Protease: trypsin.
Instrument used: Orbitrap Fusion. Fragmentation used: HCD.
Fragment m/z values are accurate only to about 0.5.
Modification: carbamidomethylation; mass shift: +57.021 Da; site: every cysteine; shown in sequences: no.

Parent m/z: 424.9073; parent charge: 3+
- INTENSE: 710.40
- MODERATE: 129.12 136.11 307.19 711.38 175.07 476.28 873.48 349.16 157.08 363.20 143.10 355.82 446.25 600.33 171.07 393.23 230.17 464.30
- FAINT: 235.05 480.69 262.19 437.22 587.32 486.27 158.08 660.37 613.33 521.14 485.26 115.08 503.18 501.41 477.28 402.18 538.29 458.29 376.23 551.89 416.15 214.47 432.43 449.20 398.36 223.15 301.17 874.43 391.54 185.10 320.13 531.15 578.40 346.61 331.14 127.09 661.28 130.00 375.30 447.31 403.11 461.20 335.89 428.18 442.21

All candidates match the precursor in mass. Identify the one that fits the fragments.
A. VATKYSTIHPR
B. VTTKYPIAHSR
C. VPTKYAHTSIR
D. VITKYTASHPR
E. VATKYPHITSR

Pick E, VATKYPHITSR.

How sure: 99%
Explained peaks: {"136.11": "imm. Y", "143.10": "a2", "157.08": "y1-H2O", "171.07": "b2", "175.07": "y1", "262.19": "y2", "307.19": "y5^2", "355.82": "y6^2", "363.20": "y3", "428.18": "y7-H2O^2", "437.22": "y7^2", "458.29": "y4-H2O", "476.28": "y4", "477.28": "y4 M+1", "501.41": "y8^2", "551.89": "y9^2", "578.40": "y10-H2O^2", "587.32": "y10^2", "613.33": "y5", "660.37": "b6", "710.40": "y6", "711.38": "y6 M+1", "873.48": "y7", "874.43": "y7 M+1"}